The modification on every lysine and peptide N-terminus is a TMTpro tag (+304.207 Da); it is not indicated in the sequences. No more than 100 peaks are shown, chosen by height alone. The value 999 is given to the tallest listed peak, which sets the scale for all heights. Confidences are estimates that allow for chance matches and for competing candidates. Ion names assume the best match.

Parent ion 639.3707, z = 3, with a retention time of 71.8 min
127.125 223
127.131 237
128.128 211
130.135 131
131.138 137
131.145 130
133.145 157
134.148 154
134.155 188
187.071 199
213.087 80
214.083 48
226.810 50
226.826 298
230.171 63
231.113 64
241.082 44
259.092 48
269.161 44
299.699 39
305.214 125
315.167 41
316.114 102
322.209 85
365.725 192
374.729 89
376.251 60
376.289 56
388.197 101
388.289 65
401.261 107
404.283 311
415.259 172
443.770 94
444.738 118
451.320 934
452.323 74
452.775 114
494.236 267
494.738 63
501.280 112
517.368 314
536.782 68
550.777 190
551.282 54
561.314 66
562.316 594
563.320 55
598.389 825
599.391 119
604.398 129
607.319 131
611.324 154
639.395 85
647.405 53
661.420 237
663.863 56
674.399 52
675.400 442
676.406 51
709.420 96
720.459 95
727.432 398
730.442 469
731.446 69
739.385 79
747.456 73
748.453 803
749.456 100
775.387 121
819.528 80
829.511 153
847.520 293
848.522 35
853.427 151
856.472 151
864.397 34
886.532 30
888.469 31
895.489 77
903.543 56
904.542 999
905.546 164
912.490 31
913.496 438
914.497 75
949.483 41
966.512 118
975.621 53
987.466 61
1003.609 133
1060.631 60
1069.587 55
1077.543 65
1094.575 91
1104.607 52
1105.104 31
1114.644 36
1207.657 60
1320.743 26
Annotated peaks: reporter ion at 127.125, reporter ion at 127.131, reporter ion at 128.128, reporter ion at 130.135, reporter ion at 131.138, reporter ion at 131.145, reporter ion at 133.145, reporter ion at 134.148, reporter ion at 134.155, internal GE at 187.071, internal EE-H2O at 241.082, internal EE at 259.092, y2^2+ at 299.699, cleaved tag at 305.214, internal GEE at 316.114, a1 at 376.289, b1 at 404.283, y1 at 451.320, y1 isotope at 452.323, b2 at 517.368, y2 at 598.389, y2 isotope at 599.391, b3 at 604.398, b4 at 661.420, y3-H2O at 709.420, a5 at 720.459, y3 at 727.432, b5-H2O at 730.442, b5-H2O isotope at 731.446, b5 at 748.453, b5 isotope at 749.456, a6 at 819.528, b6-H2O at 829.511, b6 at 847.520, b6 isotope at 848.522, y4 at 856.472, b7-H2O at 886.532, y5-H2O at 895.489, b7 at 904.542, b7 isotope at 905.546, y5 at 913.496, y5 isotope at 914.497, a8 at 975.621, b8 at 1003.609, b9 at 1060.631, y7 at 1069.587
Sequence: VISGSVGVGEEFK 99%
Modifications: only the fixed ones | Protein match: Guanosine monophosphate reductase (B9G79_10140, A0A1Z3N8V4) | Residues: 99-111 | Protein's organism: Bdellovibrio bacteriovorus | Order not fixed by the main ion series: none
Probably mixed in: AGEIVPDPTRPGHEILLQLNQGEIHR, 5+, precursor 639.55. Ions: b3 at 562.316, y5 at 611.324, b4 at 675.400, y6 at 739.385, y7 at 853.427, y8 at 966.512, y9 at 1094.575, y10 at 1207.657, y11 at 1320.743

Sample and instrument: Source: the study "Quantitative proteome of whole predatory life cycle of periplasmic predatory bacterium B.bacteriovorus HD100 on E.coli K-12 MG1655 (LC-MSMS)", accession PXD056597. The biological material was derived from Bdellovibrio bacteriovorus HD100. Peptides were generated by digestion with trypsin. MS used: Orbitrap Fusion Lumos.